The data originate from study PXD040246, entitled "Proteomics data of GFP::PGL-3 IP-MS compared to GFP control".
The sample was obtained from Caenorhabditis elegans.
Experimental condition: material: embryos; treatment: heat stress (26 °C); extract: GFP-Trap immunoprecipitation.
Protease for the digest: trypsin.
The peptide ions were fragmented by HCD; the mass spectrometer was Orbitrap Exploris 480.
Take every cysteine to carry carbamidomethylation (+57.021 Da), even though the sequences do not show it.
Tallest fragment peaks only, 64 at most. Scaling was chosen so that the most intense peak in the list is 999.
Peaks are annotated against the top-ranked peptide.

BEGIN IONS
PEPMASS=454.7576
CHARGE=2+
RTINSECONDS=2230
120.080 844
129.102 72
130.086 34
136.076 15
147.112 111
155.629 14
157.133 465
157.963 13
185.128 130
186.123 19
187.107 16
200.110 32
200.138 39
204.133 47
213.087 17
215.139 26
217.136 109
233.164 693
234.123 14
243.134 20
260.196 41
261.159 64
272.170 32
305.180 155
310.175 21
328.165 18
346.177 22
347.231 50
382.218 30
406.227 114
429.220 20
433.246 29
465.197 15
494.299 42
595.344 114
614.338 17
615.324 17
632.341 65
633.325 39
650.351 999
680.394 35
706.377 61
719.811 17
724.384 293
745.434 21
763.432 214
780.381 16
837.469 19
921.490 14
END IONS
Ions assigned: 147.112 = y1, 260.196 = y2, 347.231 = y3, 494.299 = y4, 595.344 = y5, 724.384 = y6, 837.469 = y7, 185.128 = b2, 129.102 = y1-H2O, 130.086 = y1-NH3, 706.377 = y6-H2O, 157.133 = a2, 215.139 = int. LE-CO, 243.134 = int. LE, 465.197 = int. ETFS, 120.080 = F immonium
Leading candidate: ALETFSLK - 99%
Mods: none
Chemical formula: C42H69N9O13
Calculated mass: 907.5015 Da
Source protein: Ataxin-3 homolog (atx-3, O17850)
Location: 81-88
Stretches of unproven order: none